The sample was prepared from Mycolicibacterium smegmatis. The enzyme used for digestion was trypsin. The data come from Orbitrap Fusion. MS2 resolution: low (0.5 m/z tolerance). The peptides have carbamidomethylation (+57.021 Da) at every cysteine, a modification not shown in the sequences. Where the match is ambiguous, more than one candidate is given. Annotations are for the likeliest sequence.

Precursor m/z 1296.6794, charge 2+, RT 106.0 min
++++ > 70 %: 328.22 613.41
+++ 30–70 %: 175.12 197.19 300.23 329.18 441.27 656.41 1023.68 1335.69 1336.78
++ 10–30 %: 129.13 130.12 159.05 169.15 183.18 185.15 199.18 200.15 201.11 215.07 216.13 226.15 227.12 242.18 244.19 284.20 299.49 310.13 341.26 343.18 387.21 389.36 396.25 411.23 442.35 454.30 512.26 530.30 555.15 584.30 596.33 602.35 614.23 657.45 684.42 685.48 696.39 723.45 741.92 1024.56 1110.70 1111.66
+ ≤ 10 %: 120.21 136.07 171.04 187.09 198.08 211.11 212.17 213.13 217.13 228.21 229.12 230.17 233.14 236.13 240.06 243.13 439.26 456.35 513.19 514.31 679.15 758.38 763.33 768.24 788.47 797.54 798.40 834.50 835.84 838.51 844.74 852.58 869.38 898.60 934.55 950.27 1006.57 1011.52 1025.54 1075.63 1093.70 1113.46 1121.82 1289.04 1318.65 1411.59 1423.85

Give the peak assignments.
175.12 is y1; 187.09 is a2; 197.19 is b2-H2O; 215.07 is b2; 300.23 is a3; 310.13 is b3-H2O; 328.22 is b3; 387.21 is y3; 441.27 is b4; 596.33 is y5-NH3; 613.41 is y5; 614.23 is y5 iso1; 656.41 is b6; 684.42 is y6; 797.54 is y7; 834.50 is b8-H2O; 852.58 is b8; 1006.57 is y9-NH3; 1023.68 is y9; 1093.70 is y10-NH3; 1110.70 is y10; 1111.66 is y10 iso1; 1318.65 is y13-NH3; 1335.69 is y13; 1336.78 is y13 iso1; 1411.59 is b15

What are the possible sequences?
(+42.01)-TALLNTPVSGSSSPGASPELAPELVR (almost certain)

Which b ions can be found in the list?
b2, b3, b4, b6, b8 and b15.